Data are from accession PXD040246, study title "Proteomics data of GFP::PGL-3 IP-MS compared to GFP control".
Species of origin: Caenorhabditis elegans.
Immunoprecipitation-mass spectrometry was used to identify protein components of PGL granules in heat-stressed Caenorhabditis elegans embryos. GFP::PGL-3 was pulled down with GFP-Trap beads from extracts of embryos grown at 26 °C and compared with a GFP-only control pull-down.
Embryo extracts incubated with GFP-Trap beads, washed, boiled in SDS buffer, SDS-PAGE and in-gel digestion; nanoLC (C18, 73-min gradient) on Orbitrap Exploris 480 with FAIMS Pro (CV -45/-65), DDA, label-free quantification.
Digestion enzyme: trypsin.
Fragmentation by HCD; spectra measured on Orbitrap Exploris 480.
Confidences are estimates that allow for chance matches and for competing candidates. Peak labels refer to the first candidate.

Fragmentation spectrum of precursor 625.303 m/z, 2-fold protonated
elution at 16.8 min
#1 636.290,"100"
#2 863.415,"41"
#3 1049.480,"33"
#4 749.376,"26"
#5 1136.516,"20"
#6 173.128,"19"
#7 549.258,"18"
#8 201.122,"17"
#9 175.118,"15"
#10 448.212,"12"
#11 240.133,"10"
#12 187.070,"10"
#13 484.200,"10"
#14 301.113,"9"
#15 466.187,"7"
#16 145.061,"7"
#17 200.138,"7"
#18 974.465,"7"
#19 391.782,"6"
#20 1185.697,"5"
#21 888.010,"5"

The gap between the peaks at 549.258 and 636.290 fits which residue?
Gap of 87.032 observed, consistent with residue mass 87.032 for serine (S).

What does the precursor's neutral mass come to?
With 1.00728 as the proton mass, (m/z − 1.00728) × 2 = 1248.591 Da.

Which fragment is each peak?
145.061 internal-SG
173.128 a2
175.118 y1
187.070 internal-GE
201.122 b2
240.133 b3-H2O
301.113 internal-GEN
448.212 y4
484.200 b5-NH3
549.258 y5
636.290 y6
749.376 y7
863.415 y8
1049.480 y10
1136.516 y11

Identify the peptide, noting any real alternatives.
LSGENISTSGER
Conf.: 99%

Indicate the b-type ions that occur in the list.
b2.

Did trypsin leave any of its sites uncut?
Zero.